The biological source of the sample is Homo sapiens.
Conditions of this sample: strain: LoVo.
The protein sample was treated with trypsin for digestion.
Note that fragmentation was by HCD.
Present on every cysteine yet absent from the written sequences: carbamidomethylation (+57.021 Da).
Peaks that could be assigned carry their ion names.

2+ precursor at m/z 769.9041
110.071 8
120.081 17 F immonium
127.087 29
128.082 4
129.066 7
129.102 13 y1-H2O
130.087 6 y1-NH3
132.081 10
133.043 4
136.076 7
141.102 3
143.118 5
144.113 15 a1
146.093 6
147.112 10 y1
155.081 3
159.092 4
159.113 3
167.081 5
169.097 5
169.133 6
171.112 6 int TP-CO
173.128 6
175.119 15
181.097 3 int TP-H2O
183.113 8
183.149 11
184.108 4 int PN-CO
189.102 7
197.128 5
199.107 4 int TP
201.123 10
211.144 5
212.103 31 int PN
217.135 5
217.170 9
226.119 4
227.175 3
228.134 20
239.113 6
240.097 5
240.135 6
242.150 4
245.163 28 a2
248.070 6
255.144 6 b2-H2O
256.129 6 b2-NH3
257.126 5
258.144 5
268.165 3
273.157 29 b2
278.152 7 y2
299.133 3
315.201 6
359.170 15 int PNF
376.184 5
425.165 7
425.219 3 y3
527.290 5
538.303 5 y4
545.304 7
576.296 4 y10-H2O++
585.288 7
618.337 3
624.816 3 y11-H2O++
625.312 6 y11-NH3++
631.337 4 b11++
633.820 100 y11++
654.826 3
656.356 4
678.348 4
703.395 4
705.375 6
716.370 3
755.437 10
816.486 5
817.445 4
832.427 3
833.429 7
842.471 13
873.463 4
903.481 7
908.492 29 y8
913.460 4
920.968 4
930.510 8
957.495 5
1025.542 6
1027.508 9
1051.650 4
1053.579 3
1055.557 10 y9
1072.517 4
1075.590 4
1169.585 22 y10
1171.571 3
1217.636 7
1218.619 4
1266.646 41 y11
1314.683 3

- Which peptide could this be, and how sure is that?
  [Carbamyl]-KTPNFPSSVLFMK [0.95]

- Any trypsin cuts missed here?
  The peptide has 1, after K1.

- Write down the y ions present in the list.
  y1, y2, y3, y4, y8, y9, y10 and y11.

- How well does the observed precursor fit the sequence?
  With a calculated m/z of 769.9054, the error comes to -1.7 ppm.